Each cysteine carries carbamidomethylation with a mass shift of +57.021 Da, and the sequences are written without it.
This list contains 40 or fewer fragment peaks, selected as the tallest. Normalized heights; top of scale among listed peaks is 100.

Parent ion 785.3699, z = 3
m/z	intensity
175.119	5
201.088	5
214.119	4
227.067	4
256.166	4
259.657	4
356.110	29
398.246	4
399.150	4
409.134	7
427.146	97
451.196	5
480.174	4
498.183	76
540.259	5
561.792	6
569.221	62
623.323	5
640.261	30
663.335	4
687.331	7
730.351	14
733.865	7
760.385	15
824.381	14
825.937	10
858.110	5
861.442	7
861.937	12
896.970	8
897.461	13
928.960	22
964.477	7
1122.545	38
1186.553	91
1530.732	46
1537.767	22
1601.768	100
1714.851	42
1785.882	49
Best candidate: [-17.0265]-QDEAAAALAAATTPQHHHVM[+15.9949]ER
Reliability: 99%
Modifications: cyclisation to pyroglutamate on the N-terminus and oxidation on M20
Elemental formula: C98H152N32O34S
Cleavages seen: 14 of 21
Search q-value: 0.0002
From protein: Moesin/ezrin/radixin homolog 1 (LOC113501302, A0A7E5WBV4)
Residues: 467-488
Protein's organism: Trichoplusia ni
Measured neutral mass: 2353.088 Da
Order not shown by the fragments: Q1-D2, A11-T13, P14-H16, H18-V19, M20-E21
Matched peaks:
y1 175.119
internal-EA 201.088
internal-AAA 214.119
b2 227.067
internal-AAL 256.166
b3 356.110
a4 399.150
b4-H2O 409.134
b4 427.146
y3 451.196
b5-H2O 480.174
b5 498.183
b6 569.221
y5-CH4SO 623.323
b7 640.261
y5 687.331
y12++ 730.351
y6-CH4SO 760.385
b9 824.381
y17-CH4SO++ 896.970
y17++ 928.960
y18++ 964.477
y9 1186.553
b16 1530.732
y14-CH4SO 1537.767
y14 1601.768
y15 1714.851
y16 1785.882

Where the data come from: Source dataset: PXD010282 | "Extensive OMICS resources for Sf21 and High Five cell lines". Organisms in this study: Spodoptera frugiperda and Trichoplusia ni. Conditions of this sample: strain: High Five; material: cells; extract: tryptic peptides, high pH reversed-phase prefractionated; method: MaxQuant Andromeda peak list, HCD FTMS. Protein cleavage by trypsin. Where isotope peaks gave a fragment's charge, it was converted to its singly charged m/z.